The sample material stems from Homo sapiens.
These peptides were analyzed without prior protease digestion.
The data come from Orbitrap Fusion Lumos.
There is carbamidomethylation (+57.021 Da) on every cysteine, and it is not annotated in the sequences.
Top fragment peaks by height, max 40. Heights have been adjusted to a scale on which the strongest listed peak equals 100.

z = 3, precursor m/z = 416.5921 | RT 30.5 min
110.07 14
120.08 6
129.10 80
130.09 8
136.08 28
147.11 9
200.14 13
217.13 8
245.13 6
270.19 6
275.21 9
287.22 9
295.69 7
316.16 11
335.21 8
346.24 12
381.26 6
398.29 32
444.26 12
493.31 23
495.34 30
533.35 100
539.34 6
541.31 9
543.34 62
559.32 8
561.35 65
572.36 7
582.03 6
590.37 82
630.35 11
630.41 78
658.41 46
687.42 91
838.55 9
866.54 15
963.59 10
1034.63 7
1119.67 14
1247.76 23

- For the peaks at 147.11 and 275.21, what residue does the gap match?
  The difference is 128.10, which corresponds to lysine (K), residue mass 128.09.

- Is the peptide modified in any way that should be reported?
  No modifications to list.

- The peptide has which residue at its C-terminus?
  Lysine [K].

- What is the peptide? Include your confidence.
  RLKYPPFAKK, 99%

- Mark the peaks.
  533.35 -> a4, 687.42 -> y6, 590.37 -> y5, 129.10 -> y1-H2O, 630.41 -> a5, 561.35 -> b4, 543.34 -> b4-H2O, 658.41 -> b5, 398.29 -> b3, 136.08 -> imm. Y, 493.31 -> y4, 1247.76 -> precursor, 200.14 -> AK internal, 444.26 -> PFAK internal, 346.24 -> y3, 316.16 -> PFA internal, 541.31 -> PPFAK internal, 147.11 -> y1, 275.21 -> y2, 217.13 -> PF-CO internal, 130.09 -> y1-NH3, 295.69 -> y5^2, 245.13 -> PF internal, 120.08 -> imm. F, 381.26 -> b3-NH3, 270.19 -> b2

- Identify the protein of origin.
  3'-5' exoribonuclease 1 (ERI1, Q8IV48), residues 247 to 256.